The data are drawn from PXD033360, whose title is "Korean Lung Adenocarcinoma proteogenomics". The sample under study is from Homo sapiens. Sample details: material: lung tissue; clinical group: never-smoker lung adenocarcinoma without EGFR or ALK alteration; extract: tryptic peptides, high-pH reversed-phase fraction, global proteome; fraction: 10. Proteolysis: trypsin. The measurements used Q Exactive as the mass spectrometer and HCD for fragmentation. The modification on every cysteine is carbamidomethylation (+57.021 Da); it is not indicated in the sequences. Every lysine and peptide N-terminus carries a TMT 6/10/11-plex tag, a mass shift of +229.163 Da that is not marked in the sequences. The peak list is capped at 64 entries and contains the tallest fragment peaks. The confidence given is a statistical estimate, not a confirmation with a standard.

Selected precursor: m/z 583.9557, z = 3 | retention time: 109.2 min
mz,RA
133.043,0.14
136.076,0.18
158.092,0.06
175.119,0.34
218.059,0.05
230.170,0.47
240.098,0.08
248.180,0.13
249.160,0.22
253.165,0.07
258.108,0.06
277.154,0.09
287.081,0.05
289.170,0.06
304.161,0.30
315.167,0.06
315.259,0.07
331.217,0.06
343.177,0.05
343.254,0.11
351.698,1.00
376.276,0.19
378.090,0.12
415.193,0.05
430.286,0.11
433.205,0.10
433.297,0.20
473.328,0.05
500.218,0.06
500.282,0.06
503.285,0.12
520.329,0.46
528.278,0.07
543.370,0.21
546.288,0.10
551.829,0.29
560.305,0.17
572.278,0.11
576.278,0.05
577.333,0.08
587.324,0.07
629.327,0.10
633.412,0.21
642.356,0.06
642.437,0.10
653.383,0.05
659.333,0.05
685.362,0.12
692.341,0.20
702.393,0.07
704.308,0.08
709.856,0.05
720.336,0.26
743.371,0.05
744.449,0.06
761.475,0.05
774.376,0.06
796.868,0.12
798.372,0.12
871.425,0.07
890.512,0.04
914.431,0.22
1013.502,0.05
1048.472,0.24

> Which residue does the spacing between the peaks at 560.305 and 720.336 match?
gap=160.031; residue=cysteine (C) with carbamidomethylation; residue mass=160.031

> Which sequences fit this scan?
- LCGCVGGDLREER: 0.99

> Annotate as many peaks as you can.
175.119 (y(1)), 304.161 (y(2)), 433.205 (y(3)), 702.393 (y(5)), 351.698 (y(5)++), 704.308 (y(12)++), 343.254 (b(1)), 503.285 (b(2)), 560.305 (b(3)), 720.336 (b(4)), 1048.472 (b(8)), 659.333 (b(10)++), 158.092 (y(1)-NH3), 415.193 (y(3)-H2O), 572.278 (y(4)-NH3), 685.362 (y(5)-NH3), 914.431 (y(8)-NH3), 1013.502 (y(9)-NH3), 315.259 (a(1)), 692.341 (a(4)), 218.059 (CG internal), 378.090 (CGC internal), 528.278 (LREE internal), 133.043 (imm. C(cam)), 230.170 (whole tag)

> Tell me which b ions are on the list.
b1, b2, b3, b4, b8 and b10.

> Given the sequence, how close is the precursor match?
With a calculated m/z of 583.9573, the error comes to -2.7 ppm.

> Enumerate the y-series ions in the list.
y1, y2, y3, y5 and y12.